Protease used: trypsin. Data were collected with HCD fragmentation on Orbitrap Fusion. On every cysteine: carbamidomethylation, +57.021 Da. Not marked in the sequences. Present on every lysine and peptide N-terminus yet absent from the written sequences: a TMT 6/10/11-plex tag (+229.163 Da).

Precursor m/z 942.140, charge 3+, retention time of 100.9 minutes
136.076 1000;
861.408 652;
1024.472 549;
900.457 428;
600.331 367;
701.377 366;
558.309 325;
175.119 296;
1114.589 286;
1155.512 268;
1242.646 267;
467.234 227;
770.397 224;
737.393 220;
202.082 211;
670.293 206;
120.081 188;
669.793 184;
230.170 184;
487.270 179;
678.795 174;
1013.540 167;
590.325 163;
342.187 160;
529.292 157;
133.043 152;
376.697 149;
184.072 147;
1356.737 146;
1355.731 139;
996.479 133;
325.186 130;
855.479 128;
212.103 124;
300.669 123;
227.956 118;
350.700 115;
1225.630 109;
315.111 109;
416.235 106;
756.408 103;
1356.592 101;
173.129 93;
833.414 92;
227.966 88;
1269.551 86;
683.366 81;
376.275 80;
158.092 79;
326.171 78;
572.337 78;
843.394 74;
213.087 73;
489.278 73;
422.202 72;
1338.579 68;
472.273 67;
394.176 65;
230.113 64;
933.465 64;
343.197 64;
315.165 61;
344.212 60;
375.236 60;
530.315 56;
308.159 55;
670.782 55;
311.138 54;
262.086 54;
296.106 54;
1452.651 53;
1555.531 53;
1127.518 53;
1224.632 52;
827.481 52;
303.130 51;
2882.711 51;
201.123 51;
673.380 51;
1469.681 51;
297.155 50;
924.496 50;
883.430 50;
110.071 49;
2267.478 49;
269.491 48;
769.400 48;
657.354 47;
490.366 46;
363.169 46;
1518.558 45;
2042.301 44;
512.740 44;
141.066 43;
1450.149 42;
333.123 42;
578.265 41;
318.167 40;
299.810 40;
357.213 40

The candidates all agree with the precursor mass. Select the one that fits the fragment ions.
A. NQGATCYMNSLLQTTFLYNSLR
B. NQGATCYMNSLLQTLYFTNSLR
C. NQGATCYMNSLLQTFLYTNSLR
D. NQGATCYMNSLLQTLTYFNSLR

B, NQGATCYMNSLLQTLYFTNSLR.

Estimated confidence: almost certain, 99%
Fragment ions:
F immonium	120.081
C(cam) immonium	133.043
Y immonium	136.076
y1-17	158.092
int SL-28	173.129
y1	175.119
int NS-18	184.072
int SL	201.123
int NS	202.082
int QT-18	212.103
int QT	230.113
cleaved tag	230.170
int TC	262.086
int NSL-18	297.155
int TNS	303.130
int YF	311.138
int ATC-18	315.111
int NSL	315.165
int LQT-18	325.186
int ATC	333.123
int LQT	343.197
b1	344.212
int FTN	363.169
y3	375.236
b2	472.273
y4	489.278
b3	529.292
a4	572.337
y5	590.325
b4	600.331
a5	673.380
b5-18	683.366
b5	701.377
y6	737.393
a6	833.414
b6-18	843.394
b6	861.408
y7-17	883.430
y7	900.457
a7	996.479
y8	1013.540
b7	1024.472
y9	1114.589
a8	1127.518
b8	1155.512
y10-18	1224.632
y10-17	1225.630
y10	1242.646
b9	1269.551
b10-18	1338.579
y11	1355.731
b10	1356.592
y11 isotope	1356.737
b11-17	1452.651
b11	1469.681